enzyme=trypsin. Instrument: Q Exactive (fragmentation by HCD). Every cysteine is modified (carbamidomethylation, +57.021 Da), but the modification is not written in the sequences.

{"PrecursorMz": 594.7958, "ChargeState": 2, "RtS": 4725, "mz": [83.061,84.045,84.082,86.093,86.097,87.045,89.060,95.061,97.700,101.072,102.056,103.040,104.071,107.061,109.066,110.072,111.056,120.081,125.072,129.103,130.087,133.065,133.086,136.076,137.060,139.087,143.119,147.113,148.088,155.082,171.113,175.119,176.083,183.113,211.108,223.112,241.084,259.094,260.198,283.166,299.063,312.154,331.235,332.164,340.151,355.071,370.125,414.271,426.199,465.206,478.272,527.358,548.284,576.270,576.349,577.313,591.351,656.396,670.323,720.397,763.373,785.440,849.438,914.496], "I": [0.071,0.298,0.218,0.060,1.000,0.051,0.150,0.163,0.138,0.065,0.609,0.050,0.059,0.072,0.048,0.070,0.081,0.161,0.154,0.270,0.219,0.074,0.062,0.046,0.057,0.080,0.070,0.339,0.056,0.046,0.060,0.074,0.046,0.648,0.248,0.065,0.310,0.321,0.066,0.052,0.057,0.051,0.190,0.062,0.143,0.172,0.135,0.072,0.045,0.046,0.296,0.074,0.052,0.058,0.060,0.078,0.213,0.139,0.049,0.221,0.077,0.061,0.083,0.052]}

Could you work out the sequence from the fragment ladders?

The precursor has m/z 594.7958 and charge 2+, which gives a neutral mass of 1187.577 Da.

From the C-terminus, the y series, with water plus one proton (19.018) as its origin:
y1 147.113: +128.095 = K
y2 260.198: +113.085 = L/I
y3 331.235: +71.037 = A
y4 478.272: +147.037 = M(+15.99)
y5 591.351: +113.079 = L/I
y6 720.397: +129.046 = E
y7 849.438: +129.041 = E
Mass difference, last y ion to MH+: 339.15 = an unassigned stretch

For the b series, read from the N-terminus and start from a proton (1.007):
b? 211.108: +210.101 = an unassigned stretch
b? 340.151: +129.043 = E

So far the sequence reads {210.101}EEELM(ox)ALK, with masses in place of the unread parts. L stands for leucine or isoleucine, which have the same mass.

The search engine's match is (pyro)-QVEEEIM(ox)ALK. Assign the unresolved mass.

210.101: (pyro)-QV, 210.100 by calculation
Peptide mass: 1187.574 Da (calculated).

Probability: 99%
Annotation:
ion	m/z
a1	84.045
imm. K-NH3	84.082
imm. L/I	86.097
imm. Q	101.072
imm. E	102.056
y1-H2O	129.103
y1-NH3	130.087
y1	147.113
a2	183.113
b2	211.108
internal EE-H2O	241.084
internal EE	259.094
y2	260.198
a3	312.154
y3	331.235
internal IM(ox)A	332.164
b3	340.151
y4-CH4SO	414.271
y4	478.272
y5-CH4SO	527.358
y5	591.351
y6-CH4SO	656.396
y6	720.397
y7-CH4SO	785.440
y7	849.438